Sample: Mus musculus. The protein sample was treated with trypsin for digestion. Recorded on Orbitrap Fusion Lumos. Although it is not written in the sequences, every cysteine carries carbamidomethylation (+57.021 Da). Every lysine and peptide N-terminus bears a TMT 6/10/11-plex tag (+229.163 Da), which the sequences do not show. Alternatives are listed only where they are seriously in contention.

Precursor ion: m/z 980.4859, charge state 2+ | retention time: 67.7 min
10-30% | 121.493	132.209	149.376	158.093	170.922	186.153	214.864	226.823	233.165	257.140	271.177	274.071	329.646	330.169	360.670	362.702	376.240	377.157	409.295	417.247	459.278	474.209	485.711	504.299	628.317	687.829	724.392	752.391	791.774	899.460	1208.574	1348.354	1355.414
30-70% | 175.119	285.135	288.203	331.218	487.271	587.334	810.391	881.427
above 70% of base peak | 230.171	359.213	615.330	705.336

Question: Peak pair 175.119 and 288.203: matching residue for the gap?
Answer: A gap of 113.084 fits leucine or isoleucine (L/I), residue mass 113.084.

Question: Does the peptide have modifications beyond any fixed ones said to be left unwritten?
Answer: No, none.

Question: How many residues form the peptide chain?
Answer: Residues: 13.

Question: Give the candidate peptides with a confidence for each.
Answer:
#1 EQQHFLQDCQELR	0.99

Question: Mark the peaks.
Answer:
ion	m/z
y1-NH3	158.093
y1	175.119
intact tag	230.171
int HF-CO	257.140
y2-NH3	271.177
int HF	285.135
y2	288.203
a1	331.218
b1	359.213
y3	417.247
a2	459.278
b2	487.271
a3	587.334
b3	615.330
b8^2	628.317
y5	705.336
a4	724.392
b4	752.391
b5	899.460
y9	1208.574

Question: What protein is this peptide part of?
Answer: Spectrin beta chain (Sptbn2, Q68FG2), residues 1279 to 1291.

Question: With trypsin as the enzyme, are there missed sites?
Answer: Zero.